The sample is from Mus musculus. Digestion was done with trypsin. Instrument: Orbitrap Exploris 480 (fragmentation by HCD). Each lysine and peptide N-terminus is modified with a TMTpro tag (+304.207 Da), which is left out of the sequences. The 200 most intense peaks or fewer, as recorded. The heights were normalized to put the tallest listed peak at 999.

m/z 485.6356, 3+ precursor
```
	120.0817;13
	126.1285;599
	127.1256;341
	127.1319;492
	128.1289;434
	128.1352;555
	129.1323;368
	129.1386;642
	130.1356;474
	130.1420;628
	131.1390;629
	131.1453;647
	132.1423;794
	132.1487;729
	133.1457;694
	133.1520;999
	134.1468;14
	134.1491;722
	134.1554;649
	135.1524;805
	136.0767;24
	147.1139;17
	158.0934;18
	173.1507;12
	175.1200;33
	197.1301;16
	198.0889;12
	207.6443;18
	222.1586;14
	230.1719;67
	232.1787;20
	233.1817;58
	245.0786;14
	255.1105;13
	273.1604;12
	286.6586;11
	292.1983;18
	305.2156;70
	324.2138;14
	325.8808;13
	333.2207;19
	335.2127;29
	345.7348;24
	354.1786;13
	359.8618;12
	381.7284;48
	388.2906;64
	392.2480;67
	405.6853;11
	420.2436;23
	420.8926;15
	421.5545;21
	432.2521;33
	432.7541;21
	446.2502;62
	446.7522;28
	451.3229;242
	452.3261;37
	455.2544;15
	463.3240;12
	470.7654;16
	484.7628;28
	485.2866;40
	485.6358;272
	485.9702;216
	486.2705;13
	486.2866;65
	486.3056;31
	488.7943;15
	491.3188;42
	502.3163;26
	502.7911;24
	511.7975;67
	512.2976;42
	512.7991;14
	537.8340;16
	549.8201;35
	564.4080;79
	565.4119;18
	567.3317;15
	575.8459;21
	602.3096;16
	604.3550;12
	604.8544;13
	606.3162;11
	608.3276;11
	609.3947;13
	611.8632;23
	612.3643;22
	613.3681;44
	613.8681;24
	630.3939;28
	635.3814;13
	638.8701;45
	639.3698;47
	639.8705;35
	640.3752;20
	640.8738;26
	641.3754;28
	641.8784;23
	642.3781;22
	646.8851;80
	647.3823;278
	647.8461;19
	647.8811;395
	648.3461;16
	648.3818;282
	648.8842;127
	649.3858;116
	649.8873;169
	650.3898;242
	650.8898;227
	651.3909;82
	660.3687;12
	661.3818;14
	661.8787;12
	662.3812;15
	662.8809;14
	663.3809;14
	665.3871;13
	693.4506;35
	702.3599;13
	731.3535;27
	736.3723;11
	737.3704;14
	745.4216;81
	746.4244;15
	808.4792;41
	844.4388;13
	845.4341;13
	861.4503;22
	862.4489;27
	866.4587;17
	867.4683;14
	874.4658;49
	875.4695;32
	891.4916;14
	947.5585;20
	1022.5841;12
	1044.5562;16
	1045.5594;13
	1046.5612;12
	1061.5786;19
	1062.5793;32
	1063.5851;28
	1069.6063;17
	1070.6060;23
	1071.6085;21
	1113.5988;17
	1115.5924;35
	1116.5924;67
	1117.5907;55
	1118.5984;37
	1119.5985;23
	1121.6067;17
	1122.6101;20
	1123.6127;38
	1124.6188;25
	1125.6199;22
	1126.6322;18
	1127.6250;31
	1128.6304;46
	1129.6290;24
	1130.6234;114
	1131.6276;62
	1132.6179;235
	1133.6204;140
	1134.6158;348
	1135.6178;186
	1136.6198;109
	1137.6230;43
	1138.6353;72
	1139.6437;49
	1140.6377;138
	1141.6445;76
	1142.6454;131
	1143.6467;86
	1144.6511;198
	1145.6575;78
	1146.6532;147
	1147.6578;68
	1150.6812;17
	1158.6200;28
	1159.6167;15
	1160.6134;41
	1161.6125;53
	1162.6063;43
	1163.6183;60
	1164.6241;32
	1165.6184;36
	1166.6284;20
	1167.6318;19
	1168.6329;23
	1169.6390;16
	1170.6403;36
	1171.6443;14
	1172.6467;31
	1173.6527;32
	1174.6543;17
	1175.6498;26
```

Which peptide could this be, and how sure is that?
#1 SVRDEIK (99%)

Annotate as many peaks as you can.
tag reporter: 133.15
tag reporter: 135.15
tag reporter: 132.14
tag reporter: 132.15
tag reporter: 134.15
tag reporter: 133.15
tag reporter: 134.16
tag reporter: 131.15
tag reporter: 129.14
tag reporter: 131.14
tag reporter: 130.14
tag reporter: 126.13
tag reporter: 128.14
tag reporter: 127.13
tag reporter: 130.14
tag reporter: 128.13
tag reporter: 129.13
tag reporter: 127.13
p(3+): 485.64
y1: 451.32
p(3+) iso1: 485.97
b4-NH3: 745.42
y2: 564.41
cleaved tag: 305.22
b1: 392.25
b5(2+): 446.25
b5-NH3: 874.47
b4(2+): 381.73
b2: 491.32
y4: 808.48
y1 iso1: 452.33
y3: 693.45
b5-NH3 iso1: 875.47
p(3+) iso2: 486.31
b5(2+) iso1: 446.75
b3-NH3: 630.39
b6(2+): 502.79
y5-NH3: 947.56
y2 iso1: 565.41
b4-NH3 iso1: 746.42
tag reporter: 134.15
b5: 891.49
b3(2+): 324.21
a2: 463.32